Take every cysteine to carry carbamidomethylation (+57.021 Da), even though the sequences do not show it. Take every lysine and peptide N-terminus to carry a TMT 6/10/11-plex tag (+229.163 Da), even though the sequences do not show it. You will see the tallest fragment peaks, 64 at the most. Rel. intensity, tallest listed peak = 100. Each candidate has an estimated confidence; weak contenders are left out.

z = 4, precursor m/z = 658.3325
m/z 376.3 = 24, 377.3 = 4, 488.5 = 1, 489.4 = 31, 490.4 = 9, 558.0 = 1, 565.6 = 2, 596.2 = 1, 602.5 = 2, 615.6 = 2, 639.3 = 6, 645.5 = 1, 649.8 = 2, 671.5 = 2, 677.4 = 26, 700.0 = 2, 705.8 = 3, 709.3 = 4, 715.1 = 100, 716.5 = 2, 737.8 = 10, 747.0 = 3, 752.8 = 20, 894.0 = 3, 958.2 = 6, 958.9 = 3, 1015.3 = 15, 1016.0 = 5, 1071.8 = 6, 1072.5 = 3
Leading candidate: HVVSCSSQDSTHCAENLLK
Reliability: 99%
Alternative assignments: none
Modifications: only the fixed ones
Elemental formula: C103[13C]8H182N30[15N]2O37S2
Share of listed intensity explained: 80%
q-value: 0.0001
Peak annotations:
  376.3 y_1
  377.3 y_1 M+1
  489.4 y_2
  490.4 y_2 M+1
  602.5 y_3
  649.8 b_10-H2O 2+
  677.4 b_16 3+
  715.1 b_17 3+
  716.5 y_4
  752.8 b_18 3+
  958.2 b_15 2+
  1015.3 b_16 2+

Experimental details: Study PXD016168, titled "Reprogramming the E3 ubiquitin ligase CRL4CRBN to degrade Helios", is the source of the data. Organism of origin: Homo sapiens. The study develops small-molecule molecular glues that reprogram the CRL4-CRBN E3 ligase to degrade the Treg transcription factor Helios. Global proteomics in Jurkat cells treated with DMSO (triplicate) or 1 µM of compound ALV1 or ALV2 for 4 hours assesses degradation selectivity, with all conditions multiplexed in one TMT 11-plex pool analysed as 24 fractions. Experimental condition: run type: fraction series; strain: Jurkat; material: cells; health: T-cell acute lymphoblastic leukemia cell line; time: 4 hours; tmt channels: vehicle (DMSO) x3, ALV1 1 µM, ALV2 1 µM; fraction: 6. Enzyme: trypsin. Spectra were recorded on Orbitrap Fusion Lumos using CID fragmentation. Fragment m/z values are accurate only to about 0.5.